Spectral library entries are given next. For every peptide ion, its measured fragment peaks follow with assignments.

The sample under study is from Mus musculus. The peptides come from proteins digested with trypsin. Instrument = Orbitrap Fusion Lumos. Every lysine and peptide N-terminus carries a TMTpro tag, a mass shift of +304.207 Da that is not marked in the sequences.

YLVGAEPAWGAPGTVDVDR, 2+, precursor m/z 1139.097
(468.278 100) b1+
(1340.660 95) y13+
(581.362 77) b2+
(389.215 52) y3+
(1597.765 47) y16+
(937.531 46) b6+
(175.119 44) y1+
(680.431 43) b3+
(858.431 36) y8+
(737.452 33) b4+
(440.284 32) a1+
(808.488 31) b5+
(305.214 26) cleaved tag
(1696.830 26) y17+
(986.489 20) y10+
(1172.572 19) y11+
(1809.909 15) y18+
(841.408 15) y8-NH3+
(230.170 15)
(553.369 13) a2+
(618.377 12)
(652.437 12) a3+
(929.466 12) y9+
(684.321 11)
(1469.707 11) y14+
(470.225 10) internal-PGTVD
(1540.743 10) y15+
(780.495 10) a5+
(504.241 9) y4+
(483.235 9) internal-PAWGA
(404.284 8)
(909.535 8) a6+
(1105.624 7) b8+
(1420.750 7)
(717.446 7)
(452.215 6)
(581.411 6)
(580.364 6)
(290.146 5) y2+
(399.196 5)
(1166.544 5)
(302.744 5)
(864.517 5)
(603.305 5) y5+
(238.119 5)
(1956.234 5)
(798.403 5)
(393.721 4)
(979.023 4)
(451.323 4)
(1088.656 4)
(952.462 4)
(273.120 4) y2-NH3+
(739.296 4)
(265.530 4)
(969.462 4) y10-NH3+
(341.582 4)
(284.498 4)
(761.107 4)
(188.342 3)
(159.092 3) imm W
(227.475 3)
(135.894 3)
(139.934 3)
(116.070 3)
P(correct): 0.99

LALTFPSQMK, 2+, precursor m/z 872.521
(894.503 100) y5+
(451.320 68) y1+
(418.298 59) b1+
(489.335 50) b2+
(602.418 45) b3+
(305.214 43) cleaved tag
(703.466 41) b4+
(230.170 31)
(1588.899 28)
(850.532 27) b5+
(685.457 22) b4-H2O+
(110.071 20)
(1583.881 20)
(1041.573 20) y6+
(178.300 20)
(1586.903 18)
(390.302 17) a1+
(175.118 15)
(832.523 15) b5-H2O+
(1142.615 15) y7+
(588.402 14)
(404.282 13)
(582.361 13) y2+
(875.526 13)
(1584.917 12)
(323.224 12)
(1184.625 12)
(1587.881 12)
(436.252 11)
(232.176 11)
(468.279 10)
(960.574 10)
(1322.686 10)
(124.087 10)
(740.386 9)
(508.280 9)
(120.080 9) imm F
(475.319 9)
(972.518 9)
(710.420 9) y3+
(388.287 9)
(1144.649 9)
(1256.686 9)
(458.277 9)
(727.902 9)
(403.048 8)
(240.097 8)
(665.338 8)
(1293.724 8) b9+
(188.745 8)
(914.288 8)
(770.810 8)
(548.373 7)
(605.268 7)
(146.060 7)
(298.061 7)
(663.404 7)
(275.379 7)
(204.481 7)
(269.385 7)
(238.962 7)
(346.986 7)
(244.163 7)
(319.194 6)
(189.940 6)
(148.970 6)
(158.891 6)
(119.992 6)
(136.075 6)
(135.321 5)
(114.028 5)
(112.087 5)
(121.815 5)
(111.115 4)
P(correct): 0.99

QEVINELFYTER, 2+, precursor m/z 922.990
(1688.846 100)
(1684.837 71)
(175.119 58) y1+
(562.316 42) b2+
(230.170 39)
(1413.711 33)
(661.386 33) b3+
(451.320 28)
(1284.670 28)
(433.273 27) b1+
(1671.825 26)
(1616.807 26)
(305.215 26) cleaved tag
(1017.552 26) b6+
(1185.598 25)
(828.426 21) y6+
(323.225 20)
(891.461 19)
(1072.517 17)
(1667.825 16)
(815.943 15)
(1336.775 14)
(1624.793 14)
(110.071 13)
(120.081 12) imm F
(1130.636 12) b7+
(774.468 12) b4+
(405.278 12) a1+
(888.512 12) b5+
(509.281 11)
(715.347 10) y5+
(136.076 10) imm Y
(388.183 9) y3-NH3+
(568.273 9) y4+
(1000.512 9)
(244.093 9)
(304.162 9) y2+
(230.114 9)
(1180.342 8)
(580.386 8)
(1412.706 8) y11+
(828.892 8)
(584.314 8)
(1440.754 8)
(864.573 8)
(282.220 8)
(178.300 8)
(430.206 7)
(564.974 7)
(392.246 7)
(158.093 7) y1-NH3+
(267.107 7)
(397.451 7)
(232.177 7)
(388.289 7)
(274.838 7)
(269.954 7)
(182.853 6)
(149.403 5)
(149.467 5)
(140.981 5)
(110.642 4)
(136.474 4)
P(correct): 0.99

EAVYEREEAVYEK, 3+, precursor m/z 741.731
(2063.038 100)
(548.371 65)
(451.318 34) y1+
(743.423 31) y3+
(935.478 31)
(230.169 28)
(604.360 27) b3+
(1031.527 23)
(539.313 21)
(1790.914 21)
(1901.903 20)
(580.360 20) y2+
(944.533 19)
(452.281 18)
(434.256 17) b1+
(305.213 17) cleaved tag
(1480.758 16) b10+
(233.179 14)
(1919.965 14)
(505.293 13) b2+
(1992.003 13)
(767.424 13) b4+
(1310.653 11) b8+
(1322.702 11)
(913.528 11) y5+
(1164.583 10) b7-NH3+
(1772.867 10) b12+
(842.490 10) y4+
(1884.881 10)
(1900.898 9)
(1381.689 9) b9+
(1327.711 8) y8+
(1453.761 8)
(895.465 8) y12++
(1896.907 8)
(388.287 7)
(136.075 7) imm Y
(472.770 7)
(2045.018 7)
(1630.762 7)
(847.478 6)
(1310.666 6)
(1644.812 6) b11+ 13C
(1171.602 5) y7+
(1831.855 5)
(1282.656 5) a8+
(424.287 5)
(988.995 5)
(1052.567 5) b6+
(1930.884 5)
(232.176 5)
(1643.822 5) b11+
(1745.855 5)
(406.261 5) a1+
(2206.159 5)
(1941.938 4)
(1837.885 4)
(397.170 4)
(1616.772 4)
(1452.765 4) a10+
(1364.656 4) b9-NH3+
(2091.031 4)
(1463.715 4)
(1017.508 4)
(873.429 4)
(1895.931 4)
(1629.787 4)
(432.187 4)
(1637.756 4)
(1893.891 3)
(726.883 3)
(269.123 3)
(1156.534 3)
(173.149 3)
(290.182 3)
(1772.847 3)
(995.999 3)
(1790.890 3)
(1791.863 3)
(1632.785 3)
(587.301 3)
(1181.605 3) b7+
(711.366 3)
(1612.727 3)
(179.169 3)
(959.990 3)
(1321.697 3)
(877.403 3)
(1034.398 3)
(1154.627 3)
(1042.567 3) y6+
(987.497 3)
(406.226 3)
(293.113 2)
(1293.631 2) b8-NH3+
(582.289 2)
(1937.928 2)
(733.426 2)
(568.796 2)
(1588.756 2)
P(correct): 0.99